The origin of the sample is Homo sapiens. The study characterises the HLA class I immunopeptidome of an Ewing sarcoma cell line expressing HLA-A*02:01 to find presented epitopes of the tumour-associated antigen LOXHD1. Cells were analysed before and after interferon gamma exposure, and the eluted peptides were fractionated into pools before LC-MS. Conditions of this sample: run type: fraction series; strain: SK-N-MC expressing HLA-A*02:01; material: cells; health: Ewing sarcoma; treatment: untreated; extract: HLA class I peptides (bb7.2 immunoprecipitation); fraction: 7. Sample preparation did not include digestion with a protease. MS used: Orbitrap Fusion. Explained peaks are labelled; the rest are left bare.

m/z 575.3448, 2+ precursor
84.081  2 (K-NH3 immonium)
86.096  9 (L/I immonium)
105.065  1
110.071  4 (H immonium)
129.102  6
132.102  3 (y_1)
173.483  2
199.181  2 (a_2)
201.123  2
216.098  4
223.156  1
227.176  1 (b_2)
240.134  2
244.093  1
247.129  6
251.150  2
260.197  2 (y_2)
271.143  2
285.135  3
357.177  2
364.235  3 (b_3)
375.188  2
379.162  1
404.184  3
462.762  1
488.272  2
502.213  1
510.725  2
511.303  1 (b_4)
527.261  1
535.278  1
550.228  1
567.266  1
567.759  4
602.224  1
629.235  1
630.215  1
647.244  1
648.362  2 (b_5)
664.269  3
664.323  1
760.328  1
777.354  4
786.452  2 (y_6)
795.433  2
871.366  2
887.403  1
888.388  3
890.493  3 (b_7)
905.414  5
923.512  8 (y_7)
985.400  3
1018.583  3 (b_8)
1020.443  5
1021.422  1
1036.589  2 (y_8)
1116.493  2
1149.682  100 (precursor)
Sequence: ILHFHIEKL
Confidence in the match: 0.99
Modifications: none
Formula: C56H88N14O12
Calculated monoisotopic mass: 1148.6706 Da
Protein: Nesprin-2 (SYNE2, Q8WXH0)
Location: 132-140
Organism: Homo sapiens
Likely co-fragmented peptide: SQYNGNLQDL, charge 2, m/z 576.27; its peaks: 216.098 b_2, 247.129 y_2, 375.188 y_3, 379.162 b_3, 488.272 y_4, 550.228 b_5, 664.269 b_6, 777.354 b_7, 905.414 b_8, 1020.443 b_9